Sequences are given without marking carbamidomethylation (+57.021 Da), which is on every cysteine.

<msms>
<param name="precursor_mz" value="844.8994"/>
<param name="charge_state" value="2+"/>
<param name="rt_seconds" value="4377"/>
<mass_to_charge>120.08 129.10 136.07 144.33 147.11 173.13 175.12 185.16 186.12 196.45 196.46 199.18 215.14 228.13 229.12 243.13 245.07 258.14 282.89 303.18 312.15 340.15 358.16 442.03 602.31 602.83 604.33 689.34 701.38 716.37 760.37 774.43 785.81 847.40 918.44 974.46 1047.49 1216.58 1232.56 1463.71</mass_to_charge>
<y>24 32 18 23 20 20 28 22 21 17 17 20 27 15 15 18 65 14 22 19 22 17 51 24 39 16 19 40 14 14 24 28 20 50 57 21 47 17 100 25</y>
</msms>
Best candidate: EDLVGQEASASPLCGR (confidence 0.99)
Modified residues: only the fixed ones
Share of listed intensity explained: 48%
Bonds covered: 10 of 15
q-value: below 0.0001
Source protein: Ral GEF with PH domain and SH3 binding motif 2 (RALGPS2, A0A671V604)
Observed mass: 1687.784 Da
Stretches of unproven order: E1-D2, G5-Q6, P12-G15
Assigned peaks:
1232.56	y12
245.07	b2
918.44	y9
358.16	b3
847.40	y8
1047.49	y10
689.34	y6
602.31	y5
175.12	y1
760.37	y7
340.15	b3-H2O
229.12	int(DL)

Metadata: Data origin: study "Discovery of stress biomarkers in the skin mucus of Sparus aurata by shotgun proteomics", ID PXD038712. The biological source of the sample is Sparus aurata. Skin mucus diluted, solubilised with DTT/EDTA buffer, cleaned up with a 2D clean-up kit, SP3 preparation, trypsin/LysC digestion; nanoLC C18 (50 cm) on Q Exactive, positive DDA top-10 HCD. Proteins were cut into peptides with trypsin. Spectrometer: Q Exactive.